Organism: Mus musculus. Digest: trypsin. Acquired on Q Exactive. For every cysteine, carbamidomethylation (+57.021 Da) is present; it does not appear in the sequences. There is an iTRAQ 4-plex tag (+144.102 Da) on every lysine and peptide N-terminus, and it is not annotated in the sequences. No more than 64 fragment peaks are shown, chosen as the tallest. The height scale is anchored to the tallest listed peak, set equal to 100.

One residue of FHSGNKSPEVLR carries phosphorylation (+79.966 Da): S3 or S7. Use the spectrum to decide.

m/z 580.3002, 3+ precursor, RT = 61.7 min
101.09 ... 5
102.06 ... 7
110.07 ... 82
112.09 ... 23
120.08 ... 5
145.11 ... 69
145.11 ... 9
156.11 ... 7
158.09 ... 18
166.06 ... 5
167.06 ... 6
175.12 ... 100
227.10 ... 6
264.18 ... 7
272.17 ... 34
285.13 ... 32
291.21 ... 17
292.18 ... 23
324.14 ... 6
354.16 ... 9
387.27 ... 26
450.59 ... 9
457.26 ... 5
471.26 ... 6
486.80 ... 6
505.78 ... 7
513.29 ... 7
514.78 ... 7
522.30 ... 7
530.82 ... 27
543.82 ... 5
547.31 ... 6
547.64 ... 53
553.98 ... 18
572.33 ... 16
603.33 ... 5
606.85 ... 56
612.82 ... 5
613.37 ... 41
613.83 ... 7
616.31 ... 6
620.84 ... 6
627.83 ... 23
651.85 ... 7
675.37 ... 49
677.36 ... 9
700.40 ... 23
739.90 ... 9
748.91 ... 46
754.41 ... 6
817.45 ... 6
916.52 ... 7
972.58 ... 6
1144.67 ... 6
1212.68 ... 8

Compatible with y9^2 at 572.33, y6 at 700.40 and y7 at 972.58: S3. Not compatible: S7. The answer is S3, corresponding to FHS[+79.9663]GNKSPEVLR.

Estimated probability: 99%
Peak annotations: {"102.06": "immonium E", "110.07": "immonium H", "112.09": "immonium R-NH3", "120.08": "immonium F", "145.11": "whole tag", "158.09": "y1-NH3", "175.12": "y1", "227.10": "int. PE", "264.18": "a1", "292.18": "b1", "387.27": "y3", "471.26": "b6-H3PO4^2", "486.80": "y7^2", "514.78": "b7-H3PO4^2", "543.82": "y8^2", "547.64": "p-H3PO4^3", "572.33": "y9^2", "606.85": "y10-H3PO4^2", "613.37": "y5", "627.83": "b9-H3PO4^2", "675.37": "y11-H3PO4^2", "677.36": "b10-H3PO4^2", "700.40": "y6", "972.58": "y7", "1212.68": "y10-H3PO4"}